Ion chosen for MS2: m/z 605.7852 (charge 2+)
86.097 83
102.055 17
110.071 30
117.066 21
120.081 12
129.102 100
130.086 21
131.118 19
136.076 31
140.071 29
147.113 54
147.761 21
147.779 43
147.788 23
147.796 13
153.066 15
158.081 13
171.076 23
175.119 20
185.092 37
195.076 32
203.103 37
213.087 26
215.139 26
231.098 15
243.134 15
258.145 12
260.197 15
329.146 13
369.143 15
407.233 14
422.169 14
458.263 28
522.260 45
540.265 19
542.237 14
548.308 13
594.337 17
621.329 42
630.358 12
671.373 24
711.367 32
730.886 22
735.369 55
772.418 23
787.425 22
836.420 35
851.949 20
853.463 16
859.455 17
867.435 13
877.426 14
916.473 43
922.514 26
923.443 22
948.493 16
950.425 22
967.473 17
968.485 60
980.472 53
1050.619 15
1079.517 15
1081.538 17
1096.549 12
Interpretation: ETGSTNVDM[+15.9949]LK
Posterior probability: 0.99
PTMs: oxidation on M9; Calculated monoisotopic mass: 1209.5547 Da; Intensity explained: 47%; Backbone bonds with an ion: 9 of 10
Peak labels: 129.102: y1-H2O, 86.097: imm(L/I), 735.369: y6, 147.113: y1, 980.472: y9, 522.260: y4, 916.473: y9-CH4SO, 621.329: y5, 203.103: a2, 836.420: y7, 458.263: y4-CH4SO, 213.087: b2-H2O, 671.373: y6-CH4SO, 772.418: y7-CH4SO, 923.443: y8, 130.086: y1-NH3, 102.055: a1, 859.455: y8-CH4SO, 260.197: y2, 231.098: b2, 407.233: y3, 329.146: NVD internal

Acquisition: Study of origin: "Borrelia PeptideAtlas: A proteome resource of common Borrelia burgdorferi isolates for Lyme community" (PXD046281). In terms of species, the sample is from Borreliella burgdorferi. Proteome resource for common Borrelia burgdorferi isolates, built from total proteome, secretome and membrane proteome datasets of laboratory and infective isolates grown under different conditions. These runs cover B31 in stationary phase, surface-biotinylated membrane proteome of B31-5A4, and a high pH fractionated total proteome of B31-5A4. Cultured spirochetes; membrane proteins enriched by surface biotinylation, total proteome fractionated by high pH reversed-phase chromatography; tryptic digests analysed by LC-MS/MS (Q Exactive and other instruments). Experimental condition: run type: fraction series; strain: B31-5A4; extract: total proteome, high pH reversed-phase fractionation; fraction: fraction 10.